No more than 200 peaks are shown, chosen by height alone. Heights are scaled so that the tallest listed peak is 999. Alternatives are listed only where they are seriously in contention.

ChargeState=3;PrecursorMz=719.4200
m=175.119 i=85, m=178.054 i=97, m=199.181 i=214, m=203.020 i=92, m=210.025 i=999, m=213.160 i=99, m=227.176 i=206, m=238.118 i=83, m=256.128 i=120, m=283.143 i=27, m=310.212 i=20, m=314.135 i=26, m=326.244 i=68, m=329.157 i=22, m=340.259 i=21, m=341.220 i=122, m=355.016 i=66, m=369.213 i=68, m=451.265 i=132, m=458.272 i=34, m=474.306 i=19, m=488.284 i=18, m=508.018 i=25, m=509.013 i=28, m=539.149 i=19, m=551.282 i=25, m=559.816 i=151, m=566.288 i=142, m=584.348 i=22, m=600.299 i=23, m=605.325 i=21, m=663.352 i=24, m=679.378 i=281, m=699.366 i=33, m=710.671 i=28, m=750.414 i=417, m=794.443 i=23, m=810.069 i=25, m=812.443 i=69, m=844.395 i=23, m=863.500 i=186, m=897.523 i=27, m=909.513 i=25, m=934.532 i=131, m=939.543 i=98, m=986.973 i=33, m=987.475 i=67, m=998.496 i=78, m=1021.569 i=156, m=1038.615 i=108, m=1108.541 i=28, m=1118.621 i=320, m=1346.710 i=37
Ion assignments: y1 +R 175.119, y3 +YI 451.265, y4 +D 566.288, y5 +I 679.378, y6 +A 750.414, y7 +L 863.500, y8 +A 934.532, y9 +S 1021.569, y10 +P 1118.621, y10²⁺ 559.816, b2 +IL 227.176, b3 +L 340.259, b8 939.543, b9 +V 1038.615, a2 199.181, int. PSA-H2O 238.118, int. PSA 256.128, int. PSAL 369.213
First choice: ILLDNKLEVPSALAIDYIR
Confidence: almost certain, 99%
Formula: C99H166N24O29 | Theoretical neutral mass: 2155.2253 Da | Mass error: +6.0 ppm | Bond coverage: 12 of 18 | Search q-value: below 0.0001

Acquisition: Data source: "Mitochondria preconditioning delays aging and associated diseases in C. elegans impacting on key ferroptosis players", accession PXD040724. This sample is of Caenorhabditis elegans origin. The study asks whether mild iron depletion, through frataxin silencing or the iron chelator bipyridine, protects C. elegans against hypoxia-, age- and proteotoxicity-induced neuromuscular decline, possibly by counteracting ferroptosis. Proteomics of worm lysates was used to examine the mechanism. Sample conditions: material: whole worms; extract: tryptic digest of worm lysate. The proteins underwent trypsin digestion. Spectrometer: Q Exactive.